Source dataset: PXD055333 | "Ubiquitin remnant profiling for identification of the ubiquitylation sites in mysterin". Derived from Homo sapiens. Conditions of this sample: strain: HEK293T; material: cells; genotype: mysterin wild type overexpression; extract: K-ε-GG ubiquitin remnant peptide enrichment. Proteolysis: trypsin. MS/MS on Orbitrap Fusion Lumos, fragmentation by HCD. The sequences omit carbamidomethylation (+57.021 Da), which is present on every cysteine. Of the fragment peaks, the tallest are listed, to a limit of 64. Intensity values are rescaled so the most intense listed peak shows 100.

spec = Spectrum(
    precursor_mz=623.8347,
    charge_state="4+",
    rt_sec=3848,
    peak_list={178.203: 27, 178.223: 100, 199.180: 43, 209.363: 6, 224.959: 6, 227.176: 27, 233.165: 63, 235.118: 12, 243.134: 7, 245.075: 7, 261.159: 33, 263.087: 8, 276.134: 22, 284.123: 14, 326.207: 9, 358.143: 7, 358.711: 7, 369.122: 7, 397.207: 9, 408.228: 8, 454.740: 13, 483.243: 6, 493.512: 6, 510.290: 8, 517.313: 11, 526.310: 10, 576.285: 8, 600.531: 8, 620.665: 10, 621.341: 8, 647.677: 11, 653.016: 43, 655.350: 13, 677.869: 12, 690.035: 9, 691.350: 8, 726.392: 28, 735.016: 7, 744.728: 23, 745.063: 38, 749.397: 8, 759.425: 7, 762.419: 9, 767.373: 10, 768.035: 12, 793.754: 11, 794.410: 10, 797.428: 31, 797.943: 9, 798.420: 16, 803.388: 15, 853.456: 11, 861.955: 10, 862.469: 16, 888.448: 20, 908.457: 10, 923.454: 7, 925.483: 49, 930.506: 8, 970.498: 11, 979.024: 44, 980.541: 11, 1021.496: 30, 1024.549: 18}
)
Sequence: LFFQPHQAGLSK[+114.0429]VQAAEHTLR
Match confidence: 0.99
Modified residues: a diglycine remnant of ubiquitin on K12
Molecular formula: C112H174N34O31
Intensity explained: 49%
From protein: Ubiquitin-like modifier-activating enzyme 5 (UBA5, Q9GZZ9)
Residues: 116-136
Precursor neutral mass: 2491.310 Da
Order taken from the database: G9-K12, H18-R21
Assignments: {"233.165": "a2", "925.483": "y8", "979.024": "y17++", "653.016": "y17+++", "745.063": "y19+++ 13C", "261.159": "b2", "797.428": "y7", "726.392": "y6", "744.728": "y19+++", "276.134": "FQ internal", "1024.549": "y9", "655.350": "y5", "454.740": "y8-NH3++", "235.118": "PH internal", "793.754": "y20+++", "970.498": "y17-NH3++", "853.456": "y15-NH3++", "908.457": "y8-NH3", "620.665": "y16+++", "526.310": "y4", "861.955": "y15++", "797.943": "y14++", "762.419": "y13++", "930.506": "y16++", "408.228": "b3"}